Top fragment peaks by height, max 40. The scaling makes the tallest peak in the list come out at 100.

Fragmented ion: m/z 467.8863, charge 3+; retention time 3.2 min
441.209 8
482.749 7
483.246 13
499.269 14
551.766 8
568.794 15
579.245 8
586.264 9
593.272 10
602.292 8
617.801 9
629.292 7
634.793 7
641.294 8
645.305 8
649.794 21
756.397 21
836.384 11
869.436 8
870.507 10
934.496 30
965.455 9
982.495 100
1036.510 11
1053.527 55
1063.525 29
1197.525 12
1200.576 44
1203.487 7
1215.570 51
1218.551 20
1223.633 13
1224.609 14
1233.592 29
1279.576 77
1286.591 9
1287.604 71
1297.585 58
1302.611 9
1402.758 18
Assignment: NSM(ox)APEKENHTK
Chance of being right: 99%
Chemical formula: C56H92N18O22S | Monoisotopic mass: 1400.6354 Da | Precursor error: +1.2 ppm | Explained intensity: 40% | Cleavages seen: 6 of 11 | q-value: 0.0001 | Observed mass: 1400.637 Da | Stretches of unproven order: P5-E6, K7-E8, N9-K12
Annotated peaks:
441.209 8 none
482.749 7 y8-H2O++
483.246 13 y8-NH3++
499.269 14 y4
551.766 8 none
568.794 15 none
579.245 8 none
586.264 9 none
593.272 10 none
602.292 8 none
617.801 9 none
629.292 7 none
634.793 7 none
641.294 8 none
645.305 8 none
649.794 21 none
756.397 21 y6
836.384 11 none
869.436 8 none
870.507 10 none
934.496 30 none
965.455 9 y8-NH3
982.495 100 y8
1036.510 11 y9-NH3
1053.527 55 y9
1063.525 29 none
1197.525 12 none
1200.576 44 y10
1203.487 7 none
1215.570 51 none
1218.551 20 none
1223.633 13 none
1224.609 14 none
1233.592 29 none
1279.576 77 none
1286.591 9 none
1287.604 71 y11
1297.585 58 none
1302.611 9 none
1402.758 18 none

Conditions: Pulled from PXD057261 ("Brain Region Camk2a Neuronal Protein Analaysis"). Sample origin: Mus musculus. Experimental condition: extract: BONCAT-labelled protein enrichment (DBCO beads). The peptides come from proteins digested with trypsin. MS/MS acquired on timsTOF Pro.